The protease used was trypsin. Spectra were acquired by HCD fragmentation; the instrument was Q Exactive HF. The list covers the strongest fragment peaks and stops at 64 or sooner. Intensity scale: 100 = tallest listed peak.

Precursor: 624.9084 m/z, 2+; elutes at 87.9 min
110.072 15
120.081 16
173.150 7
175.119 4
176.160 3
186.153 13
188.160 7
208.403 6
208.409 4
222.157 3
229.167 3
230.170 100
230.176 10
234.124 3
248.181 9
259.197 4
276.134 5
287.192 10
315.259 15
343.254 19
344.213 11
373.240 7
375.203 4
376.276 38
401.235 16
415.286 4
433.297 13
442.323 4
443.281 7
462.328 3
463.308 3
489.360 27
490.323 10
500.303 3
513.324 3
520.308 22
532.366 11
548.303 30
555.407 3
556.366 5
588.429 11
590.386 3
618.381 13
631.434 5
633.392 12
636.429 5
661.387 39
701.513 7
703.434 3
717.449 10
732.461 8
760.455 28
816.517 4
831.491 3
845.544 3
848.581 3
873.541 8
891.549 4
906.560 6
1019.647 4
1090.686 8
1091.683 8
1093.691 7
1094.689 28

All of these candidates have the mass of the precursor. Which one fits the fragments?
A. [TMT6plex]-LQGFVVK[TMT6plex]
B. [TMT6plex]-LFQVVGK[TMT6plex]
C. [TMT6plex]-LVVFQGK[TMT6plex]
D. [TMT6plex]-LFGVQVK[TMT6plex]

B, which is [TMT6plex]-LFQVVGK[TMT6plex]. The counts of b and y ions that match are 4 for A, 11 for B, 7 for C and 5 for D.

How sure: fairly confident, 90%
Explained peaks: immonium F = 120.081, cleaved tag = 230.170, a1 = 315.259, b1 = 343.254, internal FQV = 375.203, y1 = 376.276, y2-18 = 415.286, y2 = 433.297, a2 = 462.328, b2 = 490.323, y3 = 532.366, a3 = 590.386, b3 = 618.381, y4 = 631.434, b4 = 717.449, b5 = 816.517, a6 = 845.544, b6 = 873.541, y6 = 906.560
Likely interfering peptide: [TMT6plex]-GNFLVLK[TMT6plex], 2+, precursor 624.91. Ions: b2 = 401.235, y2 = 489.360, b3 = 548.303, y3 = 588.429, b4 = 661.387, y4 = 701.513, b5 = 760.455, y5 = 848.581